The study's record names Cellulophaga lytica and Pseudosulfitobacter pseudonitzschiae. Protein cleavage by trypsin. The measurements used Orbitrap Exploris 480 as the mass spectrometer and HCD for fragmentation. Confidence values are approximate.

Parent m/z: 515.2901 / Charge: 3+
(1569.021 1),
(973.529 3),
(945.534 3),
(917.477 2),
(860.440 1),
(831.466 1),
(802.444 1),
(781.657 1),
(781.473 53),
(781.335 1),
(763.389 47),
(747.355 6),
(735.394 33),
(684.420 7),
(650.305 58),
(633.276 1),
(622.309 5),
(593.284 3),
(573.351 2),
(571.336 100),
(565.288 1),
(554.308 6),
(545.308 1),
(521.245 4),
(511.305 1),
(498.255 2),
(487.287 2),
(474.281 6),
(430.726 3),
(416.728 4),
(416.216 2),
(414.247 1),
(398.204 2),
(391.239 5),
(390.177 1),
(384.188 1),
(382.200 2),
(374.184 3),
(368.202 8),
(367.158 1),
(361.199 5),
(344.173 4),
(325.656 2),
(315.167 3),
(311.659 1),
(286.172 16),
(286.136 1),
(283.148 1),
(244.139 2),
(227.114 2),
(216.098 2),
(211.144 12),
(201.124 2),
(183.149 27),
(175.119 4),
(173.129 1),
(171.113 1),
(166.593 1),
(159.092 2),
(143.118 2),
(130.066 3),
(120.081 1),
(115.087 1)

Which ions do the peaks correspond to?
- 143.118: int. GI-CO
- 159.092: immonium W
- 171.113: int. GI
- 175.119: y1
- 183.149: int. IP-CO
- 211.144: int. IP
- 227.114: b2-NH3
- 244.139: b2
- 286.172: y4++
- 325.656: b5++
- 344.173: y2-NH3
- 361.199: y2
- 382.200: b6++
- 390.177: b3-NH3
- 391.239: y6++
- 430.726: b7++
- 474.281: y3
- 554.308: y4-NH3
- 565.288: a4
- 571.336: y4
- 593.284: b4
- 622.309: a5
- 633.276: b5-NH3
- 650.305: b5
- 684.420: y5
- 735.394: a6
- 763.389: b6
- 781.473: y6
- 860.440: b7
- 945.534: a8
- 973.529: b8

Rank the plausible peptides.
SRYWGIPLPIWR - 0.99

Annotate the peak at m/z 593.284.
m/z 593.284 is due to b4, that is, the first 4 residues (SRYW), charge 1+.